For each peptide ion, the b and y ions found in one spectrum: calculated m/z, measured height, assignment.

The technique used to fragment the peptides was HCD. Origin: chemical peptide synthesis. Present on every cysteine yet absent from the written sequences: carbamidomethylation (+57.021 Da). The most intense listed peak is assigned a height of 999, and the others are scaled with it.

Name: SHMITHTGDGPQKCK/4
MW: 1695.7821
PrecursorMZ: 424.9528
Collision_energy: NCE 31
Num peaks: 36
147.113 72 y1
225.098 999 b2
289.138 97 b8+++
307.143 378 y2
330.679 133 y5++
354.168 107 b6++
356.139 302 b3
359.189 696 y6++
376.514 61 y10+++
404.692 58 b7++
410.196 62 y11+++
416.703 84 y7++
433.203 37 b8++
435.238 267 y3
445.213 138 y8++
447.891 37 y12+++
469.223 103 b4
490.716 232 b9++
491.571 119 y13+++
495.737 346 y9++
517.566 30 b14+++
519.227 489 b10++
563.297 112 y4
564.267 134 y10++
567.753 29 b11++
570.270 105 b5
614.791 248 y11++
631.783 12 b12++
660.350 48 y5
671.333 94 y12++
707.329 21 b6
717.371 113 y6
832.398 22 y7
889.420 58 y8
990.467 78 y9
1037.447 10 b10

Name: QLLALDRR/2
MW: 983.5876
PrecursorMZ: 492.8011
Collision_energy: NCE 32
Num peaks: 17
175.119 700 y1
242.150 396 b2
280.169 14 y4++
315.688 78 y5++
331.220 999 y2
355.234 223 b3
372.230 182 y6++
405.745 45 b7++
426.271 99 b4
428.772 146 y7++
446.247 54 y3
539.355 21 b5
559.331 68 y4
630.368 169 y5
654.382 146 b6
743.452 219 y6
810.483 118 b7

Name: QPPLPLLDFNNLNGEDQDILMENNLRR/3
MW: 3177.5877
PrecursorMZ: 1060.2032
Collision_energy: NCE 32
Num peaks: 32
175.119 193 y1
226.119 54 b2
323.171 21 b3
336.699 83 y5++
401.220 45 y6++
436.255 13 b4
466.740 95 y7++
523.282 94 y8++
558.347 22 y4
579.824 289 y9++
637.338 19 y10++
672.390 91 y5
701.367 390 y11++
758.880 69 y12++
801.433 17 y6
851.912 137 y14++
908.934 194 y15++
932.473 20 y7
965.476 115 y16++
1022.497 133 y17++
1045.557 31 y8
1079.519 183 y18++
1153.053 574 y19++
1158.641 179 y9
1210.567 499 y20++
1267.109 459 y21++
1323.651 106 y22++
1372.177 999 y23++
1401.727 147 y11
1428.719 48 y24++
1477.245 855 y25++
1516.754 21 y12

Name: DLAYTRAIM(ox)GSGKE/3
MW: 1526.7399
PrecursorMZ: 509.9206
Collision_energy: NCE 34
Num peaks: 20
148.060 529 y1
229.118 999 b2
276.155 174 y2
300.155 220 b3
312.637 13 y6++
333.177 130 y3
369.179 11 y7++
420.209 40 y4
463.219 24 b4
477.230 147 y5
482.748 40 y9++
533.271 390 y10++
614.803 523 y11++
624.266 71 y6
650.322 876 y12++
706.864 11 y13++
720.367 10 b6
737.350 19 y7
791.405 47 b7
808.387 17 y8

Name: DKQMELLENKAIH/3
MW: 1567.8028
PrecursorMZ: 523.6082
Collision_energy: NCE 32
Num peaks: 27
156.077 999 y1
234.650 11 y4++
244.129 169 b2
269.161 122 y2
291.672 122 y5++
316.639 23 b5++
340.198 139 y3
356.193 29 y6++
372.188 141 b3
373.181 35 b6++
412.735 129 y7++
468.293 87 y4
469.277 92 y8++
503.228 55 b4
533.798 68 y9++
582.336 195 y5
599.318 207 y10++
632.271 176 b5
650.832 83 b11++
663.348 166 y11++
707.374 35 b12++
711.378 295 y6
745.355 235 b6
824.462 149 y7
858.439 61 b7
937.547 47 y8
1066.589 38 y9

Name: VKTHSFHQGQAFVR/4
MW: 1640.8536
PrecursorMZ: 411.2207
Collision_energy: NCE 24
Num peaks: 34
175.119 130 y1
211.132 117 y3++
228.171 50 b2
233.642 101 b4++
246.650 79 y4++
274.187 525 y2
277.158 35 b5++
279.817 25 b7+++
310.679 32 y5++
322.503 149 b8+++
341.510 240 b9+++
384.197 740 b10+++
392.868 76 y10+++
403.219 179 y7++
407.876 205 b11+++
419.222 463 b7++
421.256 899 y3
438.555 53 y11+++
471.749 72 y8++
472.237 627 y12+++
483.251 95 b8++
492.293 834 y4
511.762 293 b9++
514.936 999 y13+++
545.283 83 y9++
575.791 594 b10++
588.799 205 y10++
611.310 322 b11++
620.352 118 y5
657.329 46 y11++
677.373 125 y6
684.844 25 b12++
707.852 39 y12++
805.432 24 y7

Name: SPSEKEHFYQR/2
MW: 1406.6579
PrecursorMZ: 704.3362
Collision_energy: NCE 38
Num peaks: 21
175.119 347 y1
185.092 495 b2
272.124 159 b3
303.178 139 y2
375.688 84 y5++
401.167 96 b4
466.241 255 y3
504.257 137 y7++
568.778 74 y8++
612.294 168 y9++
613.309 468 y4
658.304 104 b6
660.820 229 y10++
750.368 999 y5
795.363 35 b7
879.411 862 y6
942.432 30 b8
1007.506 384 y7
1105.495 36 b9
1136.548 233 y8
1223.580 485 y9

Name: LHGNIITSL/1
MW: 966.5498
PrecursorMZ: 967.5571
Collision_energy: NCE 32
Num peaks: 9
251.150 579 b2
308.172 197 b3
422.215 719 b4
535.299 999 b5
648.383 580 b6
717.414 28 y7
749.430 126 b7
836.462 113 b8
854.473 154 y8

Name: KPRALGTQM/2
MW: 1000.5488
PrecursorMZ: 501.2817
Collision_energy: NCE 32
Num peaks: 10
150.058 762 y1
278.117 175 y2
362.727 416 b7++
426.756 844 b8++
453.293 72 b4
566.377 254 b5
623.399 331 b6
724.446 837 b7
852.505 586 b8
873.461 999 y8